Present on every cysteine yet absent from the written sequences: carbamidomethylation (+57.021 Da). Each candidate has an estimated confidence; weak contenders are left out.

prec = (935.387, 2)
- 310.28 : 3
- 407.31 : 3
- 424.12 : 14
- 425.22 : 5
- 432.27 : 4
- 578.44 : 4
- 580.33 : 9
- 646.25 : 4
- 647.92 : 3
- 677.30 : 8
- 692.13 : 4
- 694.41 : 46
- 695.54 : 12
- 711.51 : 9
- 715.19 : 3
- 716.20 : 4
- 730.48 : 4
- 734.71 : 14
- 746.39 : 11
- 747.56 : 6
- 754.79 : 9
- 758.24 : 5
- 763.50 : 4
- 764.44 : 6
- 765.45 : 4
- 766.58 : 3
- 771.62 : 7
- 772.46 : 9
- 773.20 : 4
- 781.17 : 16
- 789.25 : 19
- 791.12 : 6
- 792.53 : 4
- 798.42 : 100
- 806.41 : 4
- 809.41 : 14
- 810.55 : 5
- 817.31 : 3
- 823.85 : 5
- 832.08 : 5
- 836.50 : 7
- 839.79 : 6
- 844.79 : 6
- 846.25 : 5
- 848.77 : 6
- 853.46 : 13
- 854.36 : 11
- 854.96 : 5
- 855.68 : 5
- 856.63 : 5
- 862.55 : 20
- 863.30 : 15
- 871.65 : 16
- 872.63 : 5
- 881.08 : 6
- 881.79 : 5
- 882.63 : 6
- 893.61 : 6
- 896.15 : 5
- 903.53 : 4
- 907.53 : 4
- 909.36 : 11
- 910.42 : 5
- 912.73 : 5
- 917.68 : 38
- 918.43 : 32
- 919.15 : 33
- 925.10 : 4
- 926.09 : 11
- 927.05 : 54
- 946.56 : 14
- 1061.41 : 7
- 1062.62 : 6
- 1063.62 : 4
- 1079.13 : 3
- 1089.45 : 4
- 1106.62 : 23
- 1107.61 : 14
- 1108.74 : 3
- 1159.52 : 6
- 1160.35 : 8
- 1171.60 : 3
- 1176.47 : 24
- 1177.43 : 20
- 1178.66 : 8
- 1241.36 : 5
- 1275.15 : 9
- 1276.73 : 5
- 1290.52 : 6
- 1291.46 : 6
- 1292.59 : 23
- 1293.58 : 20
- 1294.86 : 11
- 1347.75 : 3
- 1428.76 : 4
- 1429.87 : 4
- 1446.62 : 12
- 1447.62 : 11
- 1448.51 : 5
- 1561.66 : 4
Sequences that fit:
1. CDSSKWCHDNGVNYK, 99%
Modifications: only the fixed ones; Share of listed intensity explained: 34%; Cleavages seen: 9 of 14; Residues the ladder does not order: C1-K5, G11-V12
Assignments: 310.28 is y2 | 407.31 is y3-NH3 | 424.12 is y3 | 425.22 is y3 iso1 | 432.27 is b4-H2O | 580.33 is y5 | 677.30 is y6-NH3 | 694.41 is y6 | 695.54 is y6 iso1 | 746.39 is b6-H2O | 747.56 is b6-H2O iso1 | 764.44 is b6 | 765.45 is b6 iso1 | 809.41 is y7 | 810.55 is y7 iso1 | 862.55 is b14++ | 946.56 is y8 | 1061.41 is b8 | 1089.45 is y9-NH3 | 1106.62 is y9 | 1107.61 is y9 iso1 | 1159.52 is b9-NH3 | 1176.47 is b9 | 1177.43 is b9 iso1 | 1290.52 is b10 | 1292.59 is y10 | 1293.58 is y10 iso1 | 1446.62 is b12 | 1447.62 is b12 iso1

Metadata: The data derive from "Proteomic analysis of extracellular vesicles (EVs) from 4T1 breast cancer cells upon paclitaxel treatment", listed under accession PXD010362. Sample species: Mus musculus. Experimental condition: strain: 4T1; material: extracellular vesicles; treatment: paclitaxel; time: 72 h; medium: EV-depleted medium with 5% FBS. Instrument for these spectra: LTQ Orbitrap Elite. MS2 resolution: low (0.5 m/z tolerance).